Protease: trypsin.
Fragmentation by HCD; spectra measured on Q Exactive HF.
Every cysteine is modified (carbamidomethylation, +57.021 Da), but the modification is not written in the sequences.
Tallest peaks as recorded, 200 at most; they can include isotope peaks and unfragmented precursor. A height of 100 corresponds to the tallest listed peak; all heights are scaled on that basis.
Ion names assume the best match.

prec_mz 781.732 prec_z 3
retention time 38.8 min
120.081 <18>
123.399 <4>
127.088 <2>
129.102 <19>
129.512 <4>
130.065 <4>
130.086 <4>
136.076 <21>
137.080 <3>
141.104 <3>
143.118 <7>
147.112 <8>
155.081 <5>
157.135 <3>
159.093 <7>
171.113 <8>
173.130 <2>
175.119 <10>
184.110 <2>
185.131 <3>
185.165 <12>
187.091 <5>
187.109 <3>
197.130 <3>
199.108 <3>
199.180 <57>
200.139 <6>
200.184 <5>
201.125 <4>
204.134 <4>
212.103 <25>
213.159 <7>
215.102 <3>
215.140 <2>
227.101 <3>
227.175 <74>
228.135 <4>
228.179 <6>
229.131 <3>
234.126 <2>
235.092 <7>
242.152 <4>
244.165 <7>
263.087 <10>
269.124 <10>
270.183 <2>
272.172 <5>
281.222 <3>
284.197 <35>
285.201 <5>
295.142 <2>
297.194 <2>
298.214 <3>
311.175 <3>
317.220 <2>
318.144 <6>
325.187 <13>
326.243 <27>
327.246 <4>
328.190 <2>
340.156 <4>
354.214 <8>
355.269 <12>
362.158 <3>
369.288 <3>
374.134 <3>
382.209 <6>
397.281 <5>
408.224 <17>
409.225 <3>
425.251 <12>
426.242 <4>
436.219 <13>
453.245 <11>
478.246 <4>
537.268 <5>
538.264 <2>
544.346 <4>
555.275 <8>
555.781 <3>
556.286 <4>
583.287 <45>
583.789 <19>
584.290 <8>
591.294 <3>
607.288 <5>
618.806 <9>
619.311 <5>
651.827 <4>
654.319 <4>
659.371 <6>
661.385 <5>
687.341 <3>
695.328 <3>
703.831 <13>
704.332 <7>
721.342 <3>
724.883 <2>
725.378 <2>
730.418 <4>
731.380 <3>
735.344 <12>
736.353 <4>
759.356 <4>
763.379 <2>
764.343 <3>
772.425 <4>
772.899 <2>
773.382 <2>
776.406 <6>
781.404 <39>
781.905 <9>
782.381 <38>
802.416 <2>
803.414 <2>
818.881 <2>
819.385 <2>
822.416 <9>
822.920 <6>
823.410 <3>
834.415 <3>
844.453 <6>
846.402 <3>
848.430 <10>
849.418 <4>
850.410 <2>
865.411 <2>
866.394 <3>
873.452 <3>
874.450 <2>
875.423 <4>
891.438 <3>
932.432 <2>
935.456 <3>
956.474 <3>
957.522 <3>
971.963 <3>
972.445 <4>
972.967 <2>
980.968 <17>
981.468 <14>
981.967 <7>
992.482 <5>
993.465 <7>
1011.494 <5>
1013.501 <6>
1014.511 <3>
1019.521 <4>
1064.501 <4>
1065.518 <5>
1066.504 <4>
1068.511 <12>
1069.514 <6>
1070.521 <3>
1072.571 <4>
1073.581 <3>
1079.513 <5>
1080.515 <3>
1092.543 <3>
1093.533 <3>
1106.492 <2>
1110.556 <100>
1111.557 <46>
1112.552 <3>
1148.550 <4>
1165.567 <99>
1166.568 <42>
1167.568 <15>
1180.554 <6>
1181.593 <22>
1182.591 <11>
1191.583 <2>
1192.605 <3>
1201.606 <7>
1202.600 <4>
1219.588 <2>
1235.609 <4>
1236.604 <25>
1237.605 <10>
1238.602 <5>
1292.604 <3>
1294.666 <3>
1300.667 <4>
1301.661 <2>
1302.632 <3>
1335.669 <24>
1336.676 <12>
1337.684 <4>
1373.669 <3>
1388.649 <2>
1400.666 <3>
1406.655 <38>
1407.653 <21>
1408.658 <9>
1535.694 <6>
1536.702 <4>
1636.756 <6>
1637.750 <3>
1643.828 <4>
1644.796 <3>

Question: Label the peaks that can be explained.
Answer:
175.119,y1 +R
272.172,y2 +P
661.385,y5 +FNK
776.406,y6 +D
891.438,y7 +D
992.482,y8 +T
1079.513,y9 +S
1180.554,y10 +T
1406.655,y12 +PE
703.831,y12++
1535.694,y13 +E
1636.756,y14 +T
818.881,y14++
875.423,y15++ +L
932.432,y16++ +N
980.968,y17++ +P
687.341,y18+++ +V
227.175,b2 +LL
284.197,b3 +G
1388.649,y12-H2O
971.963,y17-H2O++
972.445,y17-NH3++
199.180,a2
270.183,int. LGV
325.187,int. PNL
555.275,int. PNLTE
120.081,immonium F
200.184,a2 M+1
228.179,b2 M+1
285.201,b3 M+1
704.332,y12++ M+1
819.385,y14++ M+1
981.468,y17++ M+1
981.967,y17++ M+2
1080.515,y9 M+1
1407.653,y12 M+1
1408.658,y12 M+2
1536.702,y13 M+1
1637.750,y14 M+1

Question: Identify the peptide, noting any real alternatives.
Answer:
1) LLGVPNLTEPETSTDDFNKPR - near certain